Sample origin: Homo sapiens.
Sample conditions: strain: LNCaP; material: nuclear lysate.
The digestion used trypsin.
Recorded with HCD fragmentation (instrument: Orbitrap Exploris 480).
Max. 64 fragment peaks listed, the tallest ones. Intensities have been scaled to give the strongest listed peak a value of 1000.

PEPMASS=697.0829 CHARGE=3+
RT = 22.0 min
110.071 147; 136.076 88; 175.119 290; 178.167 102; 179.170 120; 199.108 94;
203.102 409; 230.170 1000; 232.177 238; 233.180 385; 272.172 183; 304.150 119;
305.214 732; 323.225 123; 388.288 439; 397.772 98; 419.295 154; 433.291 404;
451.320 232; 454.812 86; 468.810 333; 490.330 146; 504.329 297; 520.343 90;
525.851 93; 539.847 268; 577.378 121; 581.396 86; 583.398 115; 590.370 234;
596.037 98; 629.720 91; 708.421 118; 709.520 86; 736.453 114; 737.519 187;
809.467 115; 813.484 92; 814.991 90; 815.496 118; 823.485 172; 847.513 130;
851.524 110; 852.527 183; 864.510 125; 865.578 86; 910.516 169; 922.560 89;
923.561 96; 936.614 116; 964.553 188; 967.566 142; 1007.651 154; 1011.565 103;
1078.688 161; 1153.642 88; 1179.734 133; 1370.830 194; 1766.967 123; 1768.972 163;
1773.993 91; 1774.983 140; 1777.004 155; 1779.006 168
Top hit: (tmtpro)-K(tmtpro)GAAAATSSK(tmtpro)TPS (confidence 99%)
Chemical formula: C72[13C]21H160N18[15N]6O28; Theoretical neutral mass: 2088.2361 Da; Explained intensity: 39%; Cleavages seen: 11 of 12; Source protein: Leydig cell tumor 10 kDa protein homolog (C19orf53, Q9UNZ5); Protein positions: 87-99; Neutral mass: 2088.227 Da; Order taken from the database: P12-S13
Fragment ions: {"y2": 203.102, "y3": 304.150, "cleaved tag": 305.214, "b2++": 397.772, "b3++": 433.291, "b4++": 468.810, "b5++": 504.329, "b6++": 539.847, "b7++": 590.370, "internal TSSK(tmtpro)": 708.421, "a1": 709.520, "y4": 736.453, "b1": 737.519, "y5": 823.485, "b3": 865.578, "y6": 910.516, "b4": 936.614, "b5": 1007.651, "y7": 1011.565, "b6": 1078.688, "y9": 1153.642, "b7": 1179.734}